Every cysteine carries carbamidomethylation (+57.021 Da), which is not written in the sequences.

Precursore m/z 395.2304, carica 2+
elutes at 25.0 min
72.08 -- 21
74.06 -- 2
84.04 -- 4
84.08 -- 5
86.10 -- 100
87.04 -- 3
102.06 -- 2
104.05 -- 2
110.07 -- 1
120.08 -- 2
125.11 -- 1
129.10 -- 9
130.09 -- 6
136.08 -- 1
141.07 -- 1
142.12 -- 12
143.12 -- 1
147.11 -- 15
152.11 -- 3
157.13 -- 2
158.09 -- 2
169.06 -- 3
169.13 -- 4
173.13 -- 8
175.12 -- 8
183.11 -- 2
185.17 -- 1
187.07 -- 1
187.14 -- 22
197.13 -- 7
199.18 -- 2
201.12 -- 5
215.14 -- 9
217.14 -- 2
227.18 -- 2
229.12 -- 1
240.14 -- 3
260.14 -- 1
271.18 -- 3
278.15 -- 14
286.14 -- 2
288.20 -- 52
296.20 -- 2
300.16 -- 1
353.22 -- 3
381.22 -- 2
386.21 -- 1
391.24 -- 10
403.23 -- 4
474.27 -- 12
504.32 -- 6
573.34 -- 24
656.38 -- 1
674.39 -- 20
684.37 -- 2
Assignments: 147.11 y1 +K, 278.15 y2 +M, 391.24 y3 +L, 504.32 y4 +L, 187.07 b2 +EG, 286.14 b3 +V, 129.10 y1-H2O, 130.09 y1-NH3, 260.14 y2-H2O, 169.06 b2-H2O, 381.22 b4-H2O, 102.06 a1, 199.18 int(LL-CO), 227.18 int(LL), 72.08 imm(V), 84.04 imm(E-H2O), 84.08 imm(K-NH3), 86.10 imm(L/I), 104.05 imm(M)
Proposed peptide: EGVLLMK, almost certain
Modifications: none; Chemical formula: C35H64N8O10S; Error: -0.5 ppm; Intensity explained: 48%; Cleavages seen: 5 of 6; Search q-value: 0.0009; Precursor neutral mass: 788.446 Da; Order not shown by the fragments: E1-G2

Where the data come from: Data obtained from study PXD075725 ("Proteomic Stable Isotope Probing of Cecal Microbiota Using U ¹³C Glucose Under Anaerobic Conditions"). Experimental condition: organism: mouse cecal microbiota; treatment: 100% U-13C glucose labelling; medium: deoxygenated M9 medium with 0.3 g/L sodium thioglycolate; setting: anaerobic incubation. The digest was prepared with trypsin. How were the spectra acquired? On Orbitrap Fusion Lumos, using HCD.